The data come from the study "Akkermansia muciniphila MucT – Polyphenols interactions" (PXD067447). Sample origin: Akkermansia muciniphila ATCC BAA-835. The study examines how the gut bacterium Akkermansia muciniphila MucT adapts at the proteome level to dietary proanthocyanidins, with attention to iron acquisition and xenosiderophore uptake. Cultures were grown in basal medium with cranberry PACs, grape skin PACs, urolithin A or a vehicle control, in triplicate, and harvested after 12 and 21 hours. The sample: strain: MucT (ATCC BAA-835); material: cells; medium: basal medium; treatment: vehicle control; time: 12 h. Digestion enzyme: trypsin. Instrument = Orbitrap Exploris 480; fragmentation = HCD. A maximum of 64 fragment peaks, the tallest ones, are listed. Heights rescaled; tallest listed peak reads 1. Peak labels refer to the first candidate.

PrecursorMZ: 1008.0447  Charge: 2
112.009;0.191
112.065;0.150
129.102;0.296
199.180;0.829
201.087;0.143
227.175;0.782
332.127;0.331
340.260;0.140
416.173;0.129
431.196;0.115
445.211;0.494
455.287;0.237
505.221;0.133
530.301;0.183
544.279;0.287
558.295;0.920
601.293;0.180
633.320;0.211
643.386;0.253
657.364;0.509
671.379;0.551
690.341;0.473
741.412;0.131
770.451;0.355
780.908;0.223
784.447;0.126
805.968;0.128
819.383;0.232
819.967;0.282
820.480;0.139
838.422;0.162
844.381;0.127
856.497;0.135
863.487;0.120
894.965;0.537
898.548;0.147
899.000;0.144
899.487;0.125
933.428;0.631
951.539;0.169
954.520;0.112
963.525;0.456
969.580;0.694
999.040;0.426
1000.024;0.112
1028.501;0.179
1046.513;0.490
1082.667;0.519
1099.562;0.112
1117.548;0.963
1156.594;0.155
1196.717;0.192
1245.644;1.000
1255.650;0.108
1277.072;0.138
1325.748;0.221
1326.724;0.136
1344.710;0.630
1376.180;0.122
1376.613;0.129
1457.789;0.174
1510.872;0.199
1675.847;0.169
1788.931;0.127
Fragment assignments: 505.221: y6, 633.320: y7, 690.341: y8, 819.383: y9, 933.428: y10, 1046.513: y11, 1117.548: y12, 1245.644: y13, 1344.710: y14, 1457.789: y15, 780.908: y16++, 1675.847: y17, 838.422: y17++, 1788.931: y18, 894.965: y18++, 227.175: b2, 340.260: b3, 455.287: b4, 558.295: b5, 671.379: b6, 770.451: b7, 898.548: b8, 969.580: b9, 1082.667: b10, 1196.717: b11, 1325.748: b12, 1510.872: b14, 784.447: b15++, 819.967: b16++, 863.487: b17++, 899.000: b18++, 963.525: b19++, 201.087: y2-H2O, 1028.501: y11-H2O, 954.520: b19-H2O++, 199.180: a2, 530.301: a5, 643.386: a6, 999.040: parent-H2O++, 332.127: LDC internal, 431.196: DCIV internal, 445.211: ILDC internal
Possible sequences:
1. LILDCIVKAINEGKGASAEA, 99%
Mods: none | Monoisotopic mass: 2014.0769 Da | Precursor mass error: -1.0 ppm | Backbone bonds with an ion: 18 of 19 | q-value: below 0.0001 | From protein: Small ribosomal subunit protein uS2 (rpsB, B2UPX6) | Species: Akkermansia muciniphila | Measured neutral mass: 2014.075 Da | Order not shown by the fragments: none